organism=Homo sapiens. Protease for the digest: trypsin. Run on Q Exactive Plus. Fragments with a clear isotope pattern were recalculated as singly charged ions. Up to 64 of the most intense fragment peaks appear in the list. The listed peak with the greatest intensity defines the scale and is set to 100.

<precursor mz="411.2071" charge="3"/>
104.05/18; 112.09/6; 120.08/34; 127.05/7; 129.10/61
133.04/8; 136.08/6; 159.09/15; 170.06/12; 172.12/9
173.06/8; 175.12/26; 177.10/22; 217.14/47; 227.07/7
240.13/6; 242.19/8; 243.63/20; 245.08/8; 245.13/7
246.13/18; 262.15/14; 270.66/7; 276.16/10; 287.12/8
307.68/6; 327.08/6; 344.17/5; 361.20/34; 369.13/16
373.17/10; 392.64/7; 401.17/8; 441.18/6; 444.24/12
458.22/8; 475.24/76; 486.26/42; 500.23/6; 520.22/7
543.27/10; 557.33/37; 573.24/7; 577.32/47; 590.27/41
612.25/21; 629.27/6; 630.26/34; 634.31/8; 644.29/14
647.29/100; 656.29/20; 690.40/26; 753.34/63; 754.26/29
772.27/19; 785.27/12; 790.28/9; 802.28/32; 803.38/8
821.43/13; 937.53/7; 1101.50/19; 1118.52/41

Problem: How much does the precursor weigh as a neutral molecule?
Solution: The expression (m/z − 1.00728) × 3 evaluates to 1230.599 Da.

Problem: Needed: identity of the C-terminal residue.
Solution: Arginine (R)

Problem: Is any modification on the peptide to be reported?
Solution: No modification to report.

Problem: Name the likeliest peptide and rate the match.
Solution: IKEDVGDNWR
Probability: 99%

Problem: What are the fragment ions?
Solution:
112.09	immonium R-NH3
159.09	immonium W
175.12	y1
242.19	b2
243.63	b4++
287.12	y4-NH3++
344.17	y2-NH3
361.20	y2
373.17	int. KED
401.17	int. EDVG
458.22	y3-NH3
475.24	y3
486.26	b4
573.24	y4-NH3
590.27	y4
629.27	y5-H2O
630.26	y5-NH3
647.29	y5
1101.50	y9-NH3
1118.52	y9